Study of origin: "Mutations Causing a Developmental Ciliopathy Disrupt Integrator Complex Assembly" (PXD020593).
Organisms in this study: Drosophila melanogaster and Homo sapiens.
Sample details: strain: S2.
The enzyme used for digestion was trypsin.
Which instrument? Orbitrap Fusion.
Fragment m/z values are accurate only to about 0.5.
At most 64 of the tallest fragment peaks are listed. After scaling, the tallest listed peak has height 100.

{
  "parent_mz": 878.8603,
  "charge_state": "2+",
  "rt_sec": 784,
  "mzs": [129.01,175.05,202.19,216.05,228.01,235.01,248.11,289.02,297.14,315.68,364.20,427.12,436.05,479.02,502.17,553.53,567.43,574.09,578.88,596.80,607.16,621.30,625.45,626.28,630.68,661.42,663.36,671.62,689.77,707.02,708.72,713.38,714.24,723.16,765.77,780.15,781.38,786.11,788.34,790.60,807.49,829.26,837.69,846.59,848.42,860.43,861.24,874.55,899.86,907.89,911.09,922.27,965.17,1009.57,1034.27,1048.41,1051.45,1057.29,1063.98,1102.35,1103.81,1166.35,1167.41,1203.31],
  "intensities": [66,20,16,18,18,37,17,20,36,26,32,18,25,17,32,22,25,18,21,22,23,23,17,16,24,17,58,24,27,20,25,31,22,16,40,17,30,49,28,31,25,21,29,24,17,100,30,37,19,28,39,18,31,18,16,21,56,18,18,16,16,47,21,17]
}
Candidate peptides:
1. LNSM[Oxidation]EDSDADNLM[Oxidation]NR (very high)
Elemental formula: C66H109N21O31S2
Calculated mass: 1755.7040 Da
Precursor error: +1.2 ppm
Intensity explained: 21%
Source protein: Mesoderm-expressed 2, isoform B (Mes2, Q9VNP3)
Protein positions: 407-421
Organism: Drosophila melanogaster
Peaks accounted for:
- y5, 663.36
- y9, 1051.45
- y10, 1166.35
- y13^2, 765.77
- b3-18, 297.14
- y3, 436.05
- y10+i, 1167.41
- y2, 289.02
- y1, 175.05
- b2, 228.01
- b5-17, 574.09